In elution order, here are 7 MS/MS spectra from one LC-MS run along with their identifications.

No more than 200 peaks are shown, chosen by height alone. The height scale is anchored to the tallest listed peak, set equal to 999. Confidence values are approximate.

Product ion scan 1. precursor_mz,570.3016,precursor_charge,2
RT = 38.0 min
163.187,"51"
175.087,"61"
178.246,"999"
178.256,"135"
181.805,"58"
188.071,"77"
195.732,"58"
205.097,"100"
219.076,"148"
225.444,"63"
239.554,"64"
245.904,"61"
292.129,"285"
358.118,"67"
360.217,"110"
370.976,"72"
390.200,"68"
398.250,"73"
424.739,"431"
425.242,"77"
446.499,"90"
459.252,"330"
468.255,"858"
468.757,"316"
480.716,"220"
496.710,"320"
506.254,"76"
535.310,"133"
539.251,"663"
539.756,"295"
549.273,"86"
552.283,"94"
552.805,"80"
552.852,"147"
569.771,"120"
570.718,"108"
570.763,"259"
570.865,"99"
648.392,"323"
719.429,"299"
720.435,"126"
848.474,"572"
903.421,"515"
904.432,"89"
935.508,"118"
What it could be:
#1 RLQHLAESW: 99%
Annotated peaks:
* 468.255 = b8++
* 848.474 = b7
* 424.739 = b7++
* 459.252 = b8-H2O++
* 648.392 = b5
* 468.757 = b8++ 13C
* 719.429 = b6
* 292.129 = y2
* 535.310 = b4
* 720.435 = b6 13C
* 935.508 = b8
* 360.217 = b6++
* 205.097 = y1
* 425.242 = b7++ 13C
* 398.250 = b3

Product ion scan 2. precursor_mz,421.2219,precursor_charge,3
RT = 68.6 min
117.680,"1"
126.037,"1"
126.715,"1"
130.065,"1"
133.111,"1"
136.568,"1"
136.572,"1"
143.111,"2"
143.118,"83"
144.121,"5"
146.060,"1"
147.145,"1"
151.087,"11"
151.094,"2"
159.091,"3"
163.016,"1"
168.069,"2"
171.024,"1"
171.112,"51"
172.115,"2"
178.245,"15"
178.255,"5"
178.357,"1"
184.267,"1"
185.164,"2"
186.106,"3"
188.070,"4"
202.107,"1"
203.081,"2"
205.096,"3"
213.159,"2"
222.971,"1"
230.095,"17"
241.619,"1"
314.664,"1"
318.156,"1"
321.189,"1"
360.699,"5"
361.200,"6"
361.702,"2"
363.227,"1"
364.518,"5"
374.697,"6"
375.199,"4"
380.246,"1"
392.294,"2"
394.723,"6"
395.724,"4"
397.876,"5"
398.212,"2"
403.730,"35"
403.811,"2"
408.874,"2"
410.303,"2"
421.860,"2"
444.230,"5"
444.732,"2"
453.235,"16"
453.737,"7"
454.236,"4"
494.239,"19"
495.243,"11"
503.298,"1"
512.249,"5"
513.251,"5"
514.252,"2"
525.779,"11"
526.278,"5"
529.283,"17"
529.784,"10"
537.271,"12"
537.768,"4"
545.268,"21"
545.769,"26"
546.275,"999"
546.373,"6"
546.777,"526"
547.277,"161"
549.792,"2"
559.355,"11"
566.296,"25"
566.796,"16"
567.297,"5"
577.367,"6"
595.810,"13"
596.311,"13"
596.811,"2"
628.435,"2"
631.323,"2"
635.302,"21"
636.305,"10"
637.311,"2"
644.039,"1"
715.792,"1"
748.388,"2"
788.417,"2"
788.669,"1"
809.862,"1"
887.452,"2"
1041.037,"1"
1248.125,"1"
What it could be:
#1 AVWDRMKVAW: 90%
Annotated peaks:
* 546.275 = y8++
* 546.777 = y8++ 13C
* 547.277 = y8++ 13C2
* 143.118 = a2
* 171.112 = b2
* 529.283 = b9++
* 453.235 = y7++
* 595.810 = y9++
* 596.311 = y9++ 13C
* 537.271 = y8-H2O++
* 529.784 = b9++ 13C
* 453.737 = y7++ 13C
* 364.518 = y8+++
* 144.121 = a2 13C
* 444.230 = b7++
* 537.768 = y8-H2O++ 13C
* 454.236 = y7++ 13C2
* 205.096 = y1
* 159.091 = Imm-W
* 444.732 = b7++ 13C
* 596.811 = y9++ 13C2
* 631.323 = precursor++
* 887.452 = b7
* 172.115 = b2 13C
* 314.664 = b5++
* 503.298 = y4

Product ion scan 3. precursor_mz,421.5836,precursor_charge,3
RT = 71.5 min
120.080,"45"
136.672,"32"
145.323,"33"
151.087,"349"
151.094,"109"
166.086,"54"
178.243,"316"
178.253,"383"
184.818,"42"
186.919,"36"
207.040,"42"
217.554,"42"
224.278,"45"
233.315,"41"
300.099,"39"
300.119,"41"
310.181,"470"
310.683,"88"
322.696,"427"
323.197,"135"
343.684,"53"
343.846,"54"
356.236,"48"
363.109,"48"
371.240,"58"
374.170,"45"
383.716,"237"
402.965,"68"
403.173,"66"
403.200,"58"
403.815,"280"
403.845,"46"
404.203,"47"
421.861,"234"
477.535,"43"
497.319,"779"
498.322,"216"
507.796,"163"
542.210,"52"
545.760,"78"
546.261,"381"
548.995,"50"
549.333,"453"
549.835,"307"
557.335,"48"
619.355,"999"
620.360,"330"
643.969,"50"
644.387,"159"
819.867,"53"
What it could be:
#1 RVAGIFPRLSF: 90%
Annotated peaks:
* 619.355 = y5
* 497.319 = b5
* 310.181 = y5++
* 549.333 = b10++
* 322.696 = b6++
* 620.360 = y5 13C
* 549.835 = b10++ 13C
* 383.716 = y6++
* 498.322 = b5 13C
* 644.387 = b6
* 323.197 = b6++ 13C
* 310.683 = y5++ 13C
* 166.086 = y1
* 120.080 = b2-NH3++

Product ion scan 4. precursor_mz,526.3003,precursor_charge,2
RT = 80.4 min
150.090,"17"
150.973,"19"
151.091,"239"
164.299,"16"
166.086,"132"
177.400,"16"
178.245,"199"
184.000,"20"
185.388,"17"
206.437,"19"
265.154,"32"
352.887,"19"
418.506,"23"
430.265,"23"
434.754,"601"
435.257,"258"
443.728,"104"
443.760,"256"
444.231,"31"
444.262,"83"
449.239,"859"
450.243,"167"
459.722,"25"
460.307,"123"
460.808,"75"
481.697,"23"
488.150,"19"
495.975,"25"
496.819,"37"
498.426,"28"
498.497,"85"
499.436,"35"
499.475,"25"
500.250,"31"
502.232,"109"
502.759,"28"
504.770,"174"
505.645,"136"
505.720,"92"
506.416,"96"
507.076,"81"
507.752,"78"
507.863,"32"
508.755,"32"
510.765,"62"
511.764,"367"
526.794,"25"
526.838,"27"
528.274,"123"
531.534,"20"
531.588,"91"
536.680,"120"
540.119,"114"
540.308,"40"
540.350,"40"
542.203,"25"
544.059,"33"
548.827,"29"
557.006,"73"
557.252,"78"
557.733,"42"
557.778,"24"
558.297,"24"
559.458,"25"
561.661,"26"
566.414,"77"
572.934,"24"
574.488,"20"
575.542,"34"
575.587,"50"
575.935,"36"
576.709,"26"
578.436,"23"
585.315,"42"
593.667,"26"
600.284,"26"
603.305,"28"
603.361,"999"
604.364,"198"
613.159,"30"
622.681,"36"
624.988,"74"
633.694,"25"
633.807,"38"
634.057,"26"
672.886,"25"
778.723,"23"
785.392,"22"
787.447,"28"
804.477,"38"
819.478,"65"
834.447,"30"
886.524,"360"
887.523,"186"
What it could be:
#1 RLFSVPSVF: 85%
Annotated peaks:
* 603.361 = b5
* 449.239 = y4
* 434.754 = b8-H2O++
* 435.257 = b8-H2O++ 13C
* 443.760 = b8++
* 604.364 = b5 13C
* 450.243 = y4 13C
* 166.086 = y1
* 444.262 = b8++ 13C
* 265.154 = y2
* 787.447 = b7

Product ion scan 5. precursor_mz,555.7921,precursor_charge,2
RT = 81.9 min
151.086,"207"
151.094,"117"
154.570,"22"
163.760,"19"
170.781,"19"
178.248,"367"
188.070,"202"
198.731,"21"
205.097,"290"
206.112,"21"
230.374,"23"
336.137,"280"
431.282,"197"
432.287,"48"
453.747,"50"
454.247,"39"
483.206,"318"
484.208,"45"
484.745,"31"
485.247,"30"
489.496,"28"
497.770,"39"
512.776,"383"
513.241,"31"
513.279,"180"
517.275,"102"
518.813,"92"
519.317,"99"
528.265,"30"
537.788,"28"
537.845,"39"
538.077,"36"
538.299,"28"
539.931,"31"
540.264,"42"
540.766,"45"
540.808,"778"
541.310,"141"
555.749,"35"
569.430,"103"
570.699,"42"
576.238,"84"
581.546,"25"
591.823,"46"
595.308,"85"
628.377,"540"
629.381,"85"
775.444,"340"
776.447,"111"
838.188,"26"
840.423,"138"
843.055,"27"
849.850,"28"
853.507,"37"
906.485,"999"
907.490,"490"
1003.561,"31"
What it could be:
#1 RSLTAVFMW: 90%
Annotated peaks:
* 906.485 = b8
* 628.377 = b6
* 907.490 = b8 13C
* 775.444 = b7
* 483.206 = y3
* 205.097 = y1
* 336.137 = y2
* 776.447 = b7 13C
* 629.381 = b6 13C
* 453.747 = b8++
* 484.208 = y3 13C
* 454.247 = b8++ 13C

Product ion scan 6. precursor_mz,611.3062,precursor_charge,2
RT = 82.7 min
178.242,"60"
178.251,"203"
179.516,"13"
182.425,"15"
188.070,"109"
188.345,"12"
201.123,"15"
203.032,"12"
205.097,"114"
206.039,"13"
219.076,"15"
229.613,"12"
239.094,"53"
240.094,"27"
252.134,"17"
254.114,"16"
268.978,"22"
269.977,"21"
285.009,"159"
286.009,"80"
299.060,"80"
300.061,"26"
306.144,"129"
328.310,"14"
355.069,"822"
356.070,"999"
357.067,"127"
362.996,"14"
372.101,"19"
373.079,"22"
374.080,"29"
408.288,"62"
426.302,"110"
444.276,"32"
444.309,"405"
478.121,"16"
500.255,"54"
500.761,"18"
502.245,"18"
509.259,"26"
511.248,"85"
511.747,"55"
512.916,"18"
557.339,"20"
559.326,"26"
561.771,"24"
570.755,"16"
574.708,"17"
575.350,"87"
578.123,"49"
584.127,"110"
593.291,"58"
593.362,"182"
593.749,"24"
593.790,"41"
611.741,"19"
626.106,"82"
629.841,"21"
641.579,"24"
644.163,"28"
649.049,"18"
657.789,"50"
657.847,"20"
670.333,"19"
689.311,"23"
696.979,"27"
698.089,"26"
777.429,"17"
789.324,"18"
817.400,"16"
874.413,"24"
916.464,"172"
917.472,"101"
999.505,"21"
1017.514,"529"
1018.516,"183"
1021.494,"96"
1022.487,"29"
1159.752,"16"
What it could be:
#1 VTFGFHNLTW: 99%
Annotated peaks:
* 1017.514 = b9
* 1018.516 = b9 13C
* 916.464 = b8
* 306.144 = y2
* 205.097 = y1
* 917.472 = b8 13C
* 1021.494 = y8
* 511.248 = y8++
* 511.747 = y8++ 13C
* 500.255 = b9-H2O++
* 509.259 = b9++
* 561.771 = y9++
* 874.413 = y7
* 999.505 = b9-H2O
* 670.333 = y5
* 500.761 = b9-H2O++ 13C
* 502.245 = y8-H2O++
* 817.400 = y6
* 201.123 = b2

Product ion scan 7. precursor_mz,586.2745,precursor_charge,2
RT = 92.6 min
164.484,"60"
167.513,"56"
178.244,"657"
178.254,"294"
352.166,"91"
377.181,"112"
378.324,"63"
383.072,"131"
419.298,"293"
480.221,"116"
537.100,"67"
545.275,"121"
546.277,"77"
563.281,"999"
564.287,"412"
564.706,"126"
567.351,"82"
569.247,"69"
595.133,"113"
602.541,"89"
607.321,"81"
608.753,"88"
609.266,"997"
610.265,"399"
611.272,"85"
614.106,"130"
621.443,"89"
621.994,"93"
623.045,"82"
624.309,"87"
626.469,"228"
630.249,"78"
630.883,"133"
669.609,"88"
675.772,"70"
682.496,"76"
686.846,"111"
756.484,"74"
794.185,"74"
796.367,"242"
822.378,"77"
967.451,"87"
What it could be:
#1 GTFASVEQFW: 99%
Annotated peaks:
* 563.281 = b6
* 609.266 = y4
* 564.287 = b6 13C
* 610.265 = y4 13C
* 545.275 = b6-H2O
* 480.221 = y3
* 377.181 = b4
* 352.166 = y2
* 967.451 = b9
* 611.272 = y4 13C2
* 546.277 = b6-H2O 13C

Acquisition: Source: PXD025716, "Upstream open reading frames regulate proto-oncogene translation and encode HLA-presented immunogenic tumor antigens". Taxon: Homo sapiens. The sample: material: CD34-enriched hematopoietic progenitor cells from mobilized blood; clinical group: benign (no hematological malignancy); extract: HLA class I peptides (W6/32 immunoaffinity); method: nano-LC-MS/MS, Orbitrap Fusion Lumos, CID, positive. The peptides were not produced by a protease digestion step. The data were collected using CID fragmentation.